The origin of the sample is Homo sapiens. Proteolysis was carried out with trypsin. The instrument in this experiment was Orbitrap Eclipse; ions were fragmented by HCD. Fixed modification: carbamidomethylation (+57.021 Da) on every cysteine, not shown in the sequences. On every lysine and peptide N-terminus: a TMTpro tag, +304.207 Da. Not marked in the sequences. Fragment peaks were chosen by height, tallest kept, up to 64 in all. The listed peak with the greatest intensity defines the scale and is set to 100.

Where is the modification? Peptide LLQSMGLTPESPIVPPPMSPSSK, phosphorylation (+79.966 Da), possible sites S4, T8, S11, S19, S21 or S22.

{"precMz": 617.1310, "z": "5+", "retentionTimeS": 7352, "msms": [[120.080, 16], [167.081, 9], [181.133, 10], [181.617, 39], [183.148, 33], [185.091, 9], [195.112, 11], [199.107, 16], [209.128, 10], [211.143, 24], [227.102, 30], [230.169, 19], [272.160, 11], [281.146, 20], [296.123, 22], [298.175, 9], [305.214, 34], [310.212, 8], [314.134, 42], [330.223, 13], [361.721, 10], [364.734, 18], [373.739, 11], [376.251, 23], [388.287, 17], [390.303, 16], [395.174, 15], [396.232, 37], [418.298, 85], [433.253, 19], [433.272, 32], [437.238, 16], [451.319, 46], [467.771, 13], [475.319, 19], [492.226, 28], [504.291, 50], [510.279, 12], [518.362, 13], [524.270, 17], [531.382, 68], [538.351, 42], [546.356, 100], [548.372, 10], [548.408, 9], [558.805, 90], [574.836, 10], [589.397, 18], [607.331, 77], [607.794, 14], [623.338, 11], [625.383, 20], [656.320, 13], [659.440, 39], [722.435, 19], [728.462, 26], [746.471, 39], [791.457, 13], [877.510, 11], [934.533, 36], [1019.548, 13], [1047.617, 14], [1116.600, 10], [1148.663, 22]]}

Fits S19, not S21: y4++ at 361.721, y3 at 625.383 and y4 at 722.435. Take y2 at 538.351, y3 at 625.383 and y4 at 722.435: this evidence fits S19 and not S22. y8++ at 607.794 and y9++ at 656.320 can be matched with the modification on S19, but not with it on S11. It is on S19, making the peptide LLQSMGLTPESPIVPPPMS[+79.9663]PSSK.

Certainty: 99%
Explained peaks: y8-H3PO4++ (558.805); b1 (418.298); y9-H3PO4++ (607.331); b2 (531.382); y1 (451.319); y2 (538.351); internal PES (314.134); b4 (746.471); b3 (659.440); y5-H3PO4++ (396.232); b6 (934.533); intact tag (305.214); internal PI-CO (183.148); internal PE (227.102); b4-H2O (728.462); internal PI (211.143); internal PES-H2O (296.123); b8 (1148.663); y3 (625.383); y4 (722.435); internal PESPI (524.270); a1 (390.303); internal TP (199.107); y8++ (607.794); b7 (1047.617); y7-H3PO4 (1019.548); y9++ (656.320); y5-H3PO4 (791.457); y7-H3PO4++ (510.279); internal PESPIV (623.338); internal GLT (272.160); internal PP (195.112); b5 (877.510); y8-H3PO4 (1116.600); y4++ (361.721); internal SP (185.091); internal SPI (298.175); internal SP-H2O (167.081); internal PIV (310.212)